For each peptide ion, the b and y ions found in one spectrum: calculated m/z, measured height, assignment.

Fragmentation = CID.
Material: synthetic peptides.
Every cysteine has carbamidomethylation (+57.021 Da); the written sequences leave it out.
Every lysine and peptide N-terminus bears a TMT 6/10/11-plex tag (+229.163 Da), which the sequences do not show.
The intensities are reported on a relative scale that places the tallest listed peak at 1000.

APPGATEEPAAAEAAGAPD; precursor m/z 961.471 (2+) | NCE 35
> 301.207 364 = b1
> 623.371 91 = b5
> 724.419 91 = b6
> 853.462 273 = b7
> 940.437 364 = y11
> 982.504 1000 = b8
> 1069.480 91 = y12
> 1150.594 182 = b10
> 1221.631 364 = b11
> 1292.668 364 = b12
> 1421.711 182 = b13
> 1492.748 91 = b14
> 1563.785 182 = b15
> 1620.807 91 = b16
> 1621.734 364 = y18
> 1691.844 909 = b17

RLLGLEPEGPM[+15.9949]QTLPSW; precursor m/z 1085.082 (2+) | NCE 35
> 389.182 174 = y3
> 569.345 43 = b8(2+)
> 612.439 130 = b3
> 782.545 217 = b5
> 783.929 130 = b12(2+)
> 834.453 391 = b13(2+)
> 878.408 43 = y7
> 890.995 1000 = b14(2+)
> 911.588 913 = b6
> 939.521 43 = b15(2+)
> 975.460 87 = y8
> 983.037 174 = b16(2+)
> 1008.640 43 = b7
> 1032.482 261 = y9
> 1137.683 478 = b8
> 1194.704 217 = b9
> 1258.577 304 = y11
> 1780.983 261 = b14

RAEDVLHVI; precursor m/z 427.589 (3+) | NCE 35
> 231.170 60 = y2
> 351.193 740 = b4(2+)
> 368.229 10 = y3
> 400.727 20 = b5(2+)
> 412.729 60 = y7(2+)
> 457.308 160 = b2
> 525.798 1000 = b7(2+)
> 575.333 80 = b8(2+)
> 580.382 10 = y5
> 913.530 20 = b6

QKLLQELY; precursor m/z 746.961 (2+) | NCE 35
> 358.229 40 = b1
> 471.331 130 = b4(2+)
> 535.360 180 = b5(2+)
> 599.882 1000 = b6(2+)
> 656.424 890 = b7(2+)
> 665.350 120 = y5
> 715.487 90 = b2
> 828.571 30 = b3
> 941.655 70 = b4
> 1069.713 30 = b5
> 1135.692 20 = y7
> 1198.756 20 = b6